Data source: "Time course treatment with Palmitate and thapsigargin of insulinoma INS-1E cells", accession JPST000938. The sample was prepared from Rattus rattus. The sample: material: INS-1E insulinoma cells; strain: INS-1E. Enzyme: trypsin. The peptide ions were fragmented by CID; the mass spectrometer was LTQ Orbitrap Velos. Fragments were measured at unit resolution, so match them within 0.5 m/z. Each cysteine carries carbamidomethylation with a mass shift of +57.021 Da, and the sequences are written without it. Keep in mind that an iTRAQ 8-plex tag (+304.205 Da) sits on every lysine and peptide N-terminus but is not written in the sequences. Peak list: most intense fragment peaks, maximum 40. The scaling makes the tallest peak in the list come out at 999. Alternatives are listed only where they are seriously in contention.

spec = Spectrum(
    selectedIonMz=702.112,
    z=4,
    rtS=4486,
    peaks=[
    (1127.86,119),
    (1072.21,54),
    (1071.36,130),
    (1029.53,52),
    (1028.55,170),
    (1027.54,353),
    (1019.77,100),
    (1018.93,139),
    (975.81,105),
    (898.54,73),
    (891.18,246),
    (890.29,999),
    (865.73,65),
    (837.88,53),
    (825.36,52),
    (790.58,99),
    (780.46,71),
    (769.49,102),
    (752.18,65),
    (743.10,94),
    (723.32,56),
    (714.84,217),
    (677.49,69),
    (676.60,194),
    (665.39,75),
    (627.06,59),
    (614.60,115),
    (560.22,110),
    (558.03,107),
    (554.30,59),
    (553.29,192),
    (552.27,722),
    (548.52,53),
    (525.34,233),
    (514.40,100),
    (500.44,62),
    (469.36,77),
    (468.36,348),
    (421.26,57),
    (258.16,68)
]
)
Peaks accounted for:
552.27 y4
665.39 y5 +L
780.46 y6 +D
890.29 y12 2+
1018.93 y14 2+ +EE
468.36 b1 +Y
525.34 b2 +G
769.49 b4 +PM[Oxidation]
898.54 b5 +E
1027.54 b6 +E
514.40 b6 2+
676.60 b9 2+ +PQV
1071.36 b13 2+
1127.86 b14 2+ +L
469.36 b1 M+1
553.29 y4 M+1
1028.55 b6 M+1
Leading candidate: YGPM[Oxidation]EEPQVIEKDLPCYL
How sure: probable
Alternatives: none close
Mods: oxidation on M4
Bond coverage: 9 of 17
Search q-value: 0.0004
Observed mass: 2804.419 Da
Order not fixed by the main ion series: P3-M4, P7-V9, I10-K12, P15-L18